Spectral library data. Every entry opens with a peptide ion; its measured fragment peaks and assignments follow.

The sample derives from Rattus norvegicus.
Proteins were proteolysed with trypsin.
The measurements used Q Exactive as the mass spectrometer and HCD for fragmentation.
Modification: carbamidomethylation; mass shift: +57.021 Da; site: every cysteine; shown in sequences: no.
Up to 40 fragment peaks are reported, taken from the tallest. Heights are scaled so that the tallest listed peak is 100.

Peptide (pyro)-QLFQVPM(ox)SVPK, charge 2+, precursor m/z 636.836
889.486 [7]
776.401 [6]
773.421 [19] [y7]
709.427 [10] [y7-CH4SO]
687.355 [10]
674.353 [100] [y6]
610.356 [34] [y6-CH4SO]
539.306 [10]
530.263 [8]
500.252 [23] [b4]
472.253 [9] [a4]
431.194 [38] [int VPM(ox)S]
413.183 [23]
403.202 [9]
389.219 [28] [int LFQ]
385.188 [7]
372.191 [35] [b3]
367.195 [9]
344.198 [7] [a3]
330.181 [10]
314.116 [11]
300.819 [9]
300.779 [8]
284.159 [12] [int SVP]
276.134 [69]
259.106 [7]
245.096 [14]
244.166 [48] [y2]
228.134 [10]
227.176 [11]
226.155 [8] [y2-H2O]
219.149 [13]
200.139 [8]
199.181 [13]
183.113 [11]
175.119 [12]
170.060 [7]
165.102 [23]
159.091 [9]
147.112 [22] [y1]
Posterior probability: 99%